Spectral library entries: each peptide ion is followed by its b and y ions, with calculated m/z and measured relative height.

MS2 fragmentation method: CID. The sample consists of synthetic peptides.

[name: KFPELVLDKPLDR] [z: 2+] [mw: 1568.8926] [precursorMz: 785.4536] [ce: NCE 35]
Product m/z | Height | label
276.171 | 2 | b2
428.748 | 1 | y7(2+)
500.283 | 14 | y4
502.266 | 3 | b4
534.824 | 4 | y9(2+)
535.816 | 3 | b9(2+)
599.346 | 3 | y10(2+)
615.350 | 3 | b5
628.378 | 54 | y5
647.872 | 100 | y11(2+)
698.398 | 2 | b12(2+)
714.419 | 20 | b6
721.406 | 53 | y12(2+)
743.405 | 16 | y6
827.503 | 6 | b7
856.489 | 20 | y7
942.529 | 31 | b8
955.557 | 14 | y8
1068.641 | 8 | y9
1070.625 | 7 | b9
1197.684 | 1 | y10
1294.737 | 17 | y11
1395.788 | 10 | b12

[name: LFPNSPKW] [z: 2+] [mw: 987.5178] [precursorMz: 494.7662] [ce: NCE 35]
Product m/z | Height | label
205.097 | 12 | y1
261.160 | 36 | b2
364.690 | 98 | y6(2+)
392.721 | 7 | b7(2+)
430.245 | 2 | y3
438.224 | 4 | y7(2+)
472.255 | 7 | b4
517.277 | 1 | y4
631.320 | 2 | y5
728.373 | 100 | y6
784.435 | 10 | b7

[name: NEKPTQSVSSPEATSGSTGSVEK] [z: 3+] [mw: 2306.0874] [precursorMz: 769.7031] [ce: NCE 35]
Product m/z | Height | label
244.093 | 4 | b2
276.155 | 7 | y2
349.677 | 1 | b6(2+)
354.182 | 1 | y7(2+)
372.188 | 5 | b3
375.224 | 6 | y3
382.693 | 2 | y8(2+)
426.209 | 4 | y9(2+)
442.727 | 6 | b8(2+)
462.256 | 17 | y4
469.241 | 3 | b4
476.733 | 2 | y10(2+)
486.243 | 7 | b9(2+)
512.251 | 8 | y11(2+)
519.277 | 26 | y5
529.759 | 7 | b10(2+)
570.288 | 5 | b5
576.773 | 2 | y12(2+)
578.286 | 4 | b11(2+)
620.325 | 21 | y6
625.299 | 100 | y13(2+)
642.807 | 15 | b12(2+)
668.815 | 34 | y14(2+)
678.326 | 30 | b13(2+)
698.347 | 11 | b6
707.357 | 24 | y7
712.331 | 20 | y15(2+)
728.849 | 49 | b14(2+)
761.865 | 19 | y16(2+)
764.378 | 28 | y8
785.379 | 7 | b7
800.876 | 10 | b16(2+)
805.381 | 4 | y17(2+)
844.392 | 10 | b17(2+)
851.411 | 52 | y9
869.411 | 3 | y18(2+)
884.447 | 23 | b8
894.916 | 17 | b18(2+)
923.427 | 20 | b19(2+)
952.458 | 46 | y10
966.943 | 6 | b20(2+)
968.461 | 14 | y20(2+)
971.479 | 19 | b9
1016.477 | 15 | b21(2+)
1023.495 | 22 | y11
1032.508 | 10 | y21(2+)
1058.511 | 50 | b10
1080.998 | 27 | b22(2+)
1152.538 | 3 | y12
1249.591 | 36 | y13
1284.607 | 3 | b12
1336.623 | 5 | y14
1423.655 | 5 | y15

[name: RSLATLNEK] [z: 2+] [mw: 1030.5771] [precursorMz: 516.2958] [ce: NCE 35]
Product m/z | Height | label
147.113 | 4 | y1
244.140 | 11 | b2
276.155 | 26 | y2
321.700 | 2 | b6(2+)
338.187 | 7 | y6(2+)
357.224 | 11 | b3
378.722 | 7 | b7(2+)
390.198 | 22 | y3
428.262 | 30 | b4
438.245 | 24 | y8(2+)
443.243 | 24 | b8(2+)
503.282 | 13 | y4
529.309 | 28 | b5
604.330 | 13 | y5
642.393 | 76 | b6
675.367 | 7 | y6
756.436 | 80 | b7
788.451 | 7 | y7
875.483 | 13 | y8
885.479 | 100 | b8

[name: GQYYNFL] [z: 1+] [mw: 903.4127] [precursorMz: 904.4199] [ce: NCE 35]
Product m/z | Height | label
349.151 | 4 | b3
393.213 | 1 | y3
512.214 | 6 | b4
556.277 | 6 | y4
626.257 | 14 | b5
719.340 | 19 | y5
773.325 | 100 | b6
847.398 | 2 | y6

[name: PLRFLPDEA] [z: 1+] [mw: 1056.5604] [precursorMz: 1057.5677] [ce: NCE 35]
Product m/z | Height | label
367.245 | 3 | b3
514.314 | 2 | b4
627.398 | 6 | b5
839.477 | 100 | b7
847.431 | 2 | y7
968.520 | 27 | b8

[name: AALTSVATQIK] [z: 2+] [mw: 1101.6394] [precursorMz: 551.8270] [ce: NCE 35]
Product m/z | Height | label
256.166 | 7 | b3
260.197 | 7 | y2
357.213 | 13 | b4
388.255 | 11 | y3
424.248 | 3 | y8(2+)
444.245 | 7 | b5
480.790 | 31 | y9(2+)
489.303 | 40 | y4
516.308 | 1 | y10(2+)
543.314 | 100 | b6
560.340 | 47 | y5
614.351 | 15 | b7
659.409 | 26 | y6
715.398 | 5 | b8
746.441 | 38 | y7
843.457 | 7 | b9
847.488 | 33 | y8
956.541 | 18 | b10
960.572 | 7 | y9

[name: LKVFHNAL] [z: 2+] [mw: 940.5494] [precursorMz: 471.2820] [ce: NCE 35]
Product m/z | Height | label
203.139 | 4 | y2
242.186 | 28 | b2
313.195 | 2 | b5(2+)
317.182 | 6 | y3
341.255 | 12 | b3
350.692 | 1 | y6(2+)
370.216 | 12 | b6(2+)
405.735 | 100 | b7(2+)
414.740 | 37 | y7(2+)
454.241 | 31 | y4
488.323 | 10 | b4
601.309 | 24 | y5
625.382 | 20 | b5
700.378 | 84 | y6
739.425 | 7 | b6
810.462 | 6 | b7
828.473 | 5 | y7

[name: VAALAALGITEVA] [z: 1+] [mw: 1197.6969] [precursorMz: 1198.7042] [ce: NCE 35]
Product m/z | Height | label
497.308 | 1 | b6
610.392 | 5 | b7
667.414 | 10 | b8
702.403 | 1 | y7
780.498 | 19 | b9
881.545 | 6 | b10
1010.588 | 32 | b11
1099.636 | 2 | y12
1109.656 | 100 | b12

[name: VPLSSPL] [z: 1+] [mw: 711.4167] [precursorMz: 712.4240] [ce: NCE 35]
Product m/z | Height | label
229.155 | 14 | y2
310.213 | 11 | b3
316.187 | 7 | y3
397.245 | 12 | b4
403.219 | 5 | y4
484.277 | 100 | b5
516.303 | 1 | y5
581.329 | 5 | b6
613.356 | 22 | y6